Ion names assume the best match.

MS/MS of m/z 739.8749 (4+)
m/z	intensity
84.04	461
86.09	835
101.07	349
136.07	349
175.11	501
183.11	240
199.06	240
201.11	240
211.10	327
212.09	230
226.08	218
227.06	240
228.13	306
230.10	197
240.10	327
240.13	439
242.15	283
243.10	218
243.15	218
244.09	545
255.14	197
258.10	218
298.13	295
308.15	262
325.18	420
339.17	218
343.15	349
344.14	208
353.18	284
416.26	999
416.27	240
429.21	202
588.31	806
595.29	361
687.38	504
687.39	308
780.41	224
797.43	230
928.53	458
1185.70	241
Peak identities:
240.10 → b2
242.15 → internal GIA
325.18 → a3
353.18 → b3
416.26 → y4
588.31 → y6
595.29 → b5
687.38 → y7
797.43 → y8-H2O
928.53 → y9
Proposed sequence: (-17.03)-QQIQNYQSDIEVQDVGTVIQVGDGIAR (prob. 90%)
PTMs: cyclisation to pyroglutamate on the N-terminus
Molecular formula: C126H202N36O46
Precursor error: +4.4 ppm
Explained intensity: 34%
Backbone bonds with an ion: 7 of 26
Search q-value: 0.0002
Protein's organism: Bacillus subtilis
Residues the ladder does not order: Q1-Q2, Q4-N5, Y6-V18, I19-Q20, G22-D23, G24-R27

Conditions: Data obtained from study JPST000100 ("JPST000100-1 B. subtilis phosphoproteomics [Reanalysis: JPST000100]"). Taxonomy: Bacillus subtilis. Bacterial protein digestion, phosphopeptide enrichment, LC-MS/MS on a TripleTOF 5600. Proteolysis: trypsin. These spectra were measured on TripleTOF 5600.